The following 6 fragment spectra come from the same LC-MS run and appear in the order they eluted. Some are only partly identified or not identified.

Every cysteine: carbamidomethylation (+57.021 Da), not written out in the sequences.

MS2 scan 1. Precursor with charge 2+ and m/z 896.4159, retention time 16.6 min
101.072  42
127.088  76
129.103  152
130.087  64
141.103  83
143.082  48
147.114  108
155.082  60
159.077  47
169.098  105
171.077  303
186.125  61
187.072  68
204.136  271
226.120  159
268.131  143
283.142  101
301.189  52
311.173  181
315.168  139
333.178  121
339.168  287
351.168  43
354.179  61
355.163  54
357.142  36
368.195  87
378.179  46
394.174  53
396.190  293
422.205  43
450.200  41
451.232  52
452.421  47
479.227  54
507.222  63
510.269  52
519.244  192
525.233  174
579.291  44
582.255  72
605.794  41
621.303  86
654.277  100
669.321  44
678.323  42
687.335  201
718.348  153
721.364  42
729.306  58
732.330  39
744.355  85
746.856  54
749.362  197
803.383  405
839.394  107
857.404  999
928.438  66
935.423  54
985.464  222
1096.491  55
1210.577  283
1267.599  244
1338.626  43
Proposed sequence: GEP[+15.9949]GPAGPQGAP[+15.9949]GPAGEEGK
Confidence: 75%
Alternatives: none
Measured neutral mass: 1790.817 Da
Labelled peaks: 101.072 (imm. Q), 127.088 (int GP-CO), 129.103 (y1-H2O), 130.087 (y1-NH3), 141.103 (int PA-CO), 143.082 (int P[+15.9949]G-CO), 147.114 (y1), 155.082 (int GP), 159.077 (a2), 169.098 (int PA), 171.077 (int P[+15.9949]G), 186.125 (y2-H2O), 187.072 (b2), 204.136 (y2), 226.120 (int PQ), 268.131 (int P[+15.9949]GP), 283.142 (int GPQ), 315.168 (y3-H2O), 333.178 (y3), 339.168 (int P[+15.9949]GPA), 354.179 (int AGPQ), 355.163 (int PAGE), 357.142 (b4), 396.190 (int P[+15.9949]GPAG), 451.232 (int PAGPQ), 507.222 (b6-H2O), 519.244 (y5), 525.233 (b6), 582.255 (b7), 605.794 (y13²⁺), 669.321 (y7-H2O), 687.335 (y7), 718.348 (y16²⁺), 744.355 (y8), 746.856 (y17²⁺), 803.383 (y18²⁺), 839.394 (y9-H2O), 857.404 (y9), 928.438 (y10), 935.423 (b11), 985.464 (y11), 1096.491 (y12-NH3), 1210.577 (y13), 1267.599 (y14), 1338.626 (y15)

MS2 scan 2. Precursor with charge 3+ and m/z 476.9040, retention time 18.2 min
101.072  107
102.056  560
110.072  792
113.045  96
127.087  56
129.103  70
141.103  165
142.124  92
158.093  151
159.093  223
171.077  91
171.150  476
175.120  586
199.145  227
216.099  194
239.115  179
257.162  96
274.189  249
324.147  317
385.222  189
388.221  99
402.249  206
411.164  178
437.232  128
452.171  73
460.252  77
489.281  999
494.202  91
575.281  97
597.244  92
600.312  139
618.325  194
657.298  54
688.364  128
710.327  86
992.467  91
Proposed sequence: LWHTGDTESQVR
Confidence: 99%
Alternatives: none
Chemical formula: C61H93N19O21 | Intensity explained: 74% | Measured neutral mass: 1427.690 Da
Labelled peaks: 101.072 (imm. Q), 102.056 (imm. E), 110.072 (imm. H), 158.093 (y1-NH3), 159.093 (imm. W), 175.120 (y1), 216.099 (int SQ), 239.115 (int HT), 257.162 (y2-NH3), 274.189 (y2), 324.147 (int WH), 385.222 (y3-NH3), 402.249 (y3), 411.164 (int HTGD), 437.232 (b3), 489.281 (y4), 600.312 (y5-H2O), 618.325 (y5), 710.327 (b6), 992.467 (y9)

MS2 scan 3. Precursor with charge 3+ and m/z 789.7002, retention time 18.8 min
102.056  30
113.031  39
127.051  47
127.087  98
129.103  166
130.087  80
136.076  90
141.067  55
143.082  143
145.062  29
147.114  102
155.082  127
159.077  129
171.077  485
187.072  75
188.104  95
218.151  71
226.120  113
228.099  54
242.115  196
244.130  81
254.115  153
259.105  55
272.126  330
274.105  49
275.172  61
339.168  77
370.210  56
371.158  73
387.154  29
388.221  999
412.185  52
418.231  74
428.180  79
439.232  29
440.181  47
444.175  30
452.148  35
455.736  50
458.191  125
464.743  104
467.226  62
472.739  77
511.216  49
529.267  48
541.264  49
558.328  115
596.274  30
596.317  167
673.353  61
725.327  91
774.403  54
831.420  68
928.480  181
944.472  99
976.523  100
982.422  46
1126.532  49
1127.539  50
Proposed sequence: GEP[+15.9949]GTP[+15.9949]GSP[+15.9949]GPAGASGNPGTDGIP[+15.9949]GAK
Confidence: 25%
Alternatives: none
Measured neutral mass: 2366.079 Da
Labelled peaks: 102.056 (imm. E), 127.051 (int GS-H2O), 127.087 (int GP-CO), 129.103 (y1-H2O), 130.087 (y1-NH3), 143.082 (int P[+15.9949]G-CO), 145.062 (int GS), 147.114 (y1), 155.082 (int GP), 159.077 (a2), 171.077 (int P[+15.9949]G), 187.072 (b2), 218.151 (y2), 226.120 (int GPA), 242.115 (int P[+15.9949]GA), 259.105 (int SGN), 272.126 (a3), 274.105 (int GTD), 275.172 (y3), 339.168 (int P[+15.9949]GPA), 370.210 (y4-H2O), 371.158 (int P[+15.9949]GSP[+15.9949]), 388.221 (y4), 428.180 (int P[+15.9949]GSP[+15.9949]G), 440.181 (b5-H2O), 455.736 (y10-H2O²⁺), 458.191 (b5), 464.743 (y10²⁺), 467.226 (int P[+15.9949]GPAGA), 541.264 (y12-H2O²⁺), 558.328 (y6), 673.353 (y7), 774.403 (y8), 831.420 (y9), 928.480 (y10), 982.422 (b11)

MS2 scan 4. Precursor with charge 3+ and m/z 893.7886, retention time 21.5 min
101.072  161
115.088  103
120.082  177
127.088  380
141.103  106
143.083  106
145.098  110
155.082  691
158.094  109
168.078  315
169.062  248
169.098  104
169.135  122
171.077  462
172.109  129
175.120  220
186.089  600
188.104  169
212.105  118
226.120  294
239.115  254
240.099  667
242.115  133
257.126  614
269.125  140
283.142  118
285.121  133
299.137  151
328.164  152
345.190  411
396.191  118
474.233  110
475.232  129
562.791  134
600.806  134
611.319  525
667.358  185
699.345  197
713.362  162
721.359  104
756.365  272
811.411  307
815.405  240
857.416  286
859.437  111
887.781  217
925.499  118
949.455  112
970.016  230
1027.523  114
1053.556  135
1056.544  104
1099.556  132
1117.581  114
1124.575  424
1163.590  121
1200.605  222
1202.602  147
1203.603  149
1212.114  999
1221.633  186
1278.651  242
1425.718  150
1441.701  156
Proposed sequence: QGAPGASGDRGPPGPVGPPGLTGPAGEP[+15.9949]GR
Confidence: 75%
Alternatives: none
Measured neutral mass: 2678.344 Da
Labelled peaks: 101.072 (a1), 127.088 (int PG-CO), 141.103 (int AP-CO), 143.083 (int P[+15.9949]G-CO), 155.082 (int PG), 158.094 (a2), 168.078 (b2-H2O), 169.062 (b2-NH3), 169.098 (int AP), 171.077 (int P[+15.9949]G), 175.120 (y1), 186.089 (b2), 226.120 (int GAP), 239.115 (b3-H2O), 240.099 (b3-NH3), 257.126 (b3), 283.142 (int GAPG), 328.164 (y3-NH3), 345.190 (y3), 474.233 (y4), 562.791 (y12²⁺), 611.319 (y13²⁺), 699.345 (y7), 756.365 (y8), 857.416 (y9), 887.781 (p-H2O³⁺), 970.016 (y21²⁺), 1027.523 (y11), 1099.556 (y24²⁺), 1124.575 (y12), 1163.590 (y26²⁺), 1212.114 (y27²⁺), 1221.633 (y13), 1278.651 (y14), 1441.701 (b17-NH3)

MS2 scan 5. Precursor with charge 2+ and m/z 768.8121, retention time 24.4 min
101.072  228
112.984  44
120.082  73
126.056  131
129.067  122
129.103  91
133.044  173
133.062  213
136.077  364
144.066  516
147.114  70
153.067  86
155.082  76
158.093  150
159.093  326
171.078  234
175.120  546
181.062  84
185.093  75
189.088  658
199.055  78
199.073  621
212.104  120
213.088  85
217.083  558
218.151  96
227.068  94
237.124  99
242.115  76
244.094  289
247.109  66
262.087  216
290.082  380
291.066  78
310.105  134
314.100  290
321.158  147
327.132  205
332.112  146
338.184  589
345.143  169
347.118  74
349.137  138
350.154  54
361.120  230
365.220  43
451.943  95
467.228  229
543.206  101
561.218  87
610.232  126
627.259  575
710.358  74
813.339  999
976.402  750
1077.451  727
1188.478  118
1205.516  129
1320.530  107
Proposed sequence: N[+0.9840]TDQTYWCEYR
Confidence: 98%
Alternatives: none
Chemical formula: C66H89N17O24S | Intensity explained: 75% | Measured neutral mass: 1535.610 Da
Labelled peaks: 101.072 (imm. Q), 133.044 (imm. C(cam)), 136.077 (imm. Y), 158.093 (y1-NH3), 159.093 (imm. W), 175.120 (y1), 189.088 (a2), 199.073 (b2-H2O), 217.083 (b2), 244.094 (int DQ), 262.087 (int CE-CO), 290.082 (int CE), 314.100 (b3-H2O), 321.158 (y2-NH3), 327.132 (int TDQ-H2O), 332.112 (b3), 338.184 (y2), 345.143 (int TDQ), 347.118 (int WC), 350.154 (int YW), 467.228 (y3), 543.206 (b5-H2O), 561.218 (b5), 610.232 (y4-NH3), 627.259 (y4), 813.339 (y5), 976.402 (y6), 1077.451 (y7), 1188.478 (y8-NH3), 1205.516 (y8), 1320.530 (y9)

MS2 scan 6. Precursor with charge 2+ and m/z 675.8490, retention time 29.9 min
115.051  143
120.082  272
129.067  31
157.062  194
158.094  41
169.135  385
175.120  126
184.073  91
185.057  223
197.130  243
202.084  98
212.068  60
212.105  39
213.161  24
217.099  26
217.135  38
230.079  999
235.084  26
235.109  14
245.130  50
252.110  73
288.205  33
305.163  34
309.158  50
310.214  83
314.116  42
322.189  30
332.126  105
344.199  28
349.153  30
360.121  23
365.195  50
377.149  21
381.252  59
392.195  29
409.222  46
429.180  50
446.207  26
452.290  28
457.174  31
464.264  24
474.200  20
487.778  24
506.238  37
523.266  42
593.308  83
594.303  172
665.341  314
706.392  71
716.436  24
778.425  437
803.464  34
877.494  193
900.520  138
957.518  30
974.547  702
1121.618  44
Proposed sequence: NN[+0.9840]FPVLAANSFR
Confidence: 85%
Alternatives: N[+0.9840]NFPVLAANSFR, probability 15%
These differ only in where the modification sits.
Chemical formula: C61H91N17O18 | Intensity explained: 76% | Measured neutral mass: 1349.683 Da
Labelled peaks (best match): 120.082 (imm. F), 158.094 (y1-NH3), 169.135 (int PV-CO), 175.120 (y1), 197.130 (int PV), 202.084 (a2), 212.068 (b2-H2O), 213.161 (int VL), 217.099 (int SF-H2O), 217.135 (int FP-CO), 230.079 (b2), 235.109 (int SF), 245.130 (int FP), 305.163 (y2-NH3), 310.214 (int PVL), 322.189 (y2), 344.199 (int FPV), 349.153 (a3), 360.121 (b3-NH3), 377.149 (b3), 381.252 (int PVLA), 392.195 (y3-NH3), 409.222 (y3), 446.207 (a4), 452.290 (int PVLAA), 457.174 (b4-NH3), 474.200 (b4), 487.778 (y9²⁺), 506.238 (y4-NH3), 523.266 (y4), 594.303 (y5), 665.341 (y6), 778.425 (y7), 877.494 (y8), 957.518 (y9-NH3), 974.547 (y9), 1121.618 (y10)

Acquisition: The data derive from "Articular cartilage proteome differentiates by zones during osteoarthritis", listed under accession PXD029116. The specimen is from Homo sapiens. Recorded for this sample: material: articular cartilage; extract: middle zone. Digest: trypsin. What were the spectra measured on? Q Exactive.